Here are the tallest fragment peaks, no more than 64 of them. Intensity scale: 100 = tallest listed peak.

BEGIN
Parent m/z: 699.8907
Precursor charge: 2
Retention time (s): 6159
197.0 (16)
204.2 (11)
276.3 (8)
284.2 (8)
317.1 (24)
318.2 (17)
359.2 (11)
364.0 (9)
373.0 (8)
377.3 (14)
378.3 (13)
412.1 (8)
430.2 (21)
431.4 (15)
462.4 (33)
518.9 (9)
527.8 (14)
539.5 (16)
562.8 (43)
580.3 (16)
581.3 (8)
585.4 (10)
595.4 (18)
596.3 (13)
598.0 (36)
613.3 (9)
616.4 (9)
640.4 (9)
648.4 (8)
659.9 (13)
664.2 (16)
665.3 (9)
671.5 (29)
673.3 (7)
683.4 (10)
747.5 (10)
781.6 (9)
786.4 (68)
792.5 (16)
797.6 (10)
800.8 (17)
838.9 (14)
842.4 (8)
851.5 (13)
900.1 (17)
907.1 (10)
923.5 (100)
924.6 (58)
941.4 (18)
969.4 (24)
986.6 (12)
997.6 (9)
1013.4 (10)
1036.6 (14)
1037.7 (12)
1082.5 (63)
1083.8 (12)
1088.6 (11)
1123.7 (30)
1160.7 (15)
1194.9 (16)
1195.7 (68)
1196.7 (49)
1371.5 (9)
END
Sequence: GFASLHDLQLLGK (0.99)
PTMs: none; Precursor error: +0.1 ppm; Share of listed intensity explained: 57%; Bond coverage: 9 of 12; Source protein: Apolipoprotein B-100 (APOB, P04114); Protein positions: 785-797; Organism: Homo sapiens; Stretches of unproven order: G1-F2, L8-Q9, G12-K13
Peak identities:
- y2, 204.2
- b3, 276.3
- y3, 317.1
- y4, 430.2
- y8++, 462.4
- y9++, 518.9
- y10++, 562.8
- y11++, 598.0
- b6, 613.3
- y6, 671.5
- y7, 786.4
- y8, 923.5
- y8 13C, 924.6
- b9, 969.4
- y9, 1036.6
- y9 13C, 1037.7
- b10, 1082.5
- y10, 1123.7
- b11, 1195.7
- b11 13C, 1196.7

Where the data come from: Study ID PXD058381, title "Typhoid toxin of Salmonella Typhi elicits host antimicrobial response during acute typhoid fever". The material is from Homo sapiens. Conditions of this sample: material: blood plasma, immunodepleted of 14 abundant proteins. Proteolysis was carried out with trypsin. How were the spectra acquired? On LTQ Orbitrap Elite, using CID. Expect fragment mass errors of up to 0.5 m/z.